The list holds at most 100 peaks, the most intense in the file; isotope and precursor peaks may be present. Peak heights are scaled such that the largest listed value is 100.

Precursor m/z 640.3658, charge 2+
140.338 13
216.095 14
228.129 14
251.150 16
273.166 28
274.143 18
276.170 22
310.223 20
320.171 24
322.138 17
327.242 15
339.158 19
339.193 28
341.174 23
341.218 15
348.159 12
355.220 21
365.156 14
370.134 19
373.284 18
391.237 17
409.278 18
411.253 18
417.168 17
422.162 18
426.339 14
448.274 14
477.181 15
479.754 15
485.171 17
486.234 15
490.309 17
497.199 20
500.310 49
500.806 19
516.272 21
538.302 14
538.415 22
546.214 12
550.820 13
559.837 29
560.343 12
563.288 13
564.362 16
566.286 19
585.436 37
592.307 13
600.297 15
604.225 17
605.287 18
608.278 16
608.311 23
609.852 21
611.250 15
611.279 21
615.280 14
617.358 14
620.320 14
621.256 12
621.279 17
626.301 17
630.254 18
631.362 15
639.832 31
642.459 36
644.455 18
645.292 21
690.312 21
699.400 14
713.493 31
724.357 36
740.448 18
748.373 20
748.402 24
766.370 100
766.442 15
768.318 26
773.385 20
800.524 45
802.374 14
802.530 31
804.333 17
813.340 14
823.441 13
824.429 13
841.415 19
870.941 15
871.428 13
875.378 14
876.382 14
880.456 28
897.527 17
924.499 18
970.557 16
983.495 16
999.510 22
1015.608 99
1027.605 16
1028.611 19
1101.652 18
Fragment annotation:
- 373.284: y3
- 585.436: y5
- 642.459: y6
- 713.493: y7
- 800.524: y8
- 1015.608: y10
- 897.527: y9-NH3
- 348.159: b3-H2O
- 621.256: b6-NH3
- 631.362: precursor-H2O++
Sequence: YTTNSAGIVLLK (99%)
Mods: none
Error: -1.0 ppm
Backbone bonds with an ion: 6 of 11
Protein's organism: Schizosaccharomyces pombe
Measured neutral mass: 1278.717 Da

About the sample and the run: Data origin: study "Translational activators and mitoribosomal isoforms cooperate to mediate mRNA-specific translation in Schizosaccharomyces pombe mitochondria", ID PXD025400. Organism(s): Schizosaccharomyces pombe 927. Experimental condition: material: mitochondria; extract: anti-cMyc immunoprecipitate. Digest: trypsin. Mass spectrometer used: timsTOF Pro.